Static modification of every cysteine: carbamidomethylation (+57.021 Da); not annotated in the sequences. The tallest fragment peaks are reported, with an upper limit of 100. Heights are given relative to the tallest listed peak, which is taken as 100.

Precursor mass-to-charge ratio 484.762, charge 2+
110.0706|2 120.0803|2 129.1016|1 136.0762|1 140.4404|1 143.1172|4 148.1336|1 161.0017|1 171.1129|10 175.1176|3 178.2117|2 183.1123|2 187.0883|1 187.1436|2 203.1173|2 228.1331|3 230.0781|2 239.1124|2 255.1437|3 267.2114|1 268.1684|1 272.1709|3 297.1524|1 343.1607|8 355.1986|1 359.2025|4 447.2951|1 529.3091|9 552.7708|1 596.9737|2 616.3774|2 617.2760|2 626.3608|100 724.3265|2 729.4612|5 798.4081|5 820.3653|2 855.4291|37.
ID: IGGDPGLSPR, probability 99%
Modified residues: none; Explained intensity: 83%; Backbone bonds with an ion: 8 of 9; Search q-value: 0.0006; Precursor neutral mass: 967.509 Da
Assigned peaks:
- 143.1172: a2
- 171.1129: b2
- 175.1176: y1
- 228.1331: b3
- 230.0781: internal-GGD
- 255.1437: y2-NH3
- 272.1709: y2
- 343.1607: b4
- 355.1986: internal-PGLS
- 359.2025: y3
- 529.3091: y5
- 626.3608: y6
- 798.4081: y8
- 855.4291: y9

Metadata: The protease used was trypsin. Which instrument? Orbitrap Fusion Lumos.